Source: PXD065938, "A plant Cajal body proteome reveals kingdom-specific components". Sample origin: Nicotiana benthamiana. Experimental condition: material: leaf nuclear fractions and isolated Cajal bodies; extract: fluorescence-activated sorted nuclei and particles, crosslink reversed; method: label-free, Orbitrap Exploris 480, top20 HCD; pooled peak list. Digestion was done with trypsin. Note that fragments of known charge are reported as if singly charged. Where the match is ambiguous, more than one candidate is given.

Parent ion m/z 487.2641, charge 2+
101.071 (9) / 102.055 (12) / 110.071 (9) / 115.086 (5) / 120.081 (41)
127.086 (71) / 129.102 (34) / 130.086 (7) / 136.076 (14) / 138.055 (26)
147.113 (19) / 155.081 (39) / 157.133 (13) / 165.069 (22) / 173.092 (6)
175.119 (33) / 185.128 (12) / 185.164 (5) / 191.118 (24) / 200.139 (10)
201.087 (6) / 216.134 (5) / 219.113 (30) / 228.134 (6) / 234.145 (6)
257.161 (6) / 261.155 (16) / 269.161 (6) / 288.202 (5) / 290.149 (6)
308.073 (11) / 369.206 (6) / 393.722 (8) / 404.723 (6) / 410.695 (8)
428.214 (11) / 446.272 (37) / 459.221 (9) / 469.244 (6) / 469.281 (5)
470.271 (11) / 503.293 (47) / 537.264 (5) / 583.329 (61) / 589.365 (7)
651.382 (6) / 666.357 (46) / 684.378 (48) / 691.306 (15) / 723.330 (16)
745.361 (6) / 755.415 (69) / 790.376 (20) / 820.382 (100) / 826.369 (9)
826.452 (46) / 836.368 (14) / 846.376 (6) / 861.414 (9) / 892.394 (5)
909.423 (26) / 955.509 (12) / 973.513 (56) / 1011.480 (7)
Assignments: 110.07: immonium H, 120.08: immonium F, 175.12: y1, 191.12: a2, 219.11: b2, 288.20: y2, 290.15: b3, 369.21: y7-H2O^2, 404.72: y8-H2O^2, 446.27: y4, 583.33: y5, 684.38: y6, 755.42: y7, 826.45: y8
Plausible peptides:
1. FAATHGTLR: confident, 99%
Modifications: none
Chemical formula: C43H68N14O12
Calculated mass: 972.5141 Da
Error: -0.5 ppm
Matched intensity: 34%
Measured neutral mass: 972.514 Da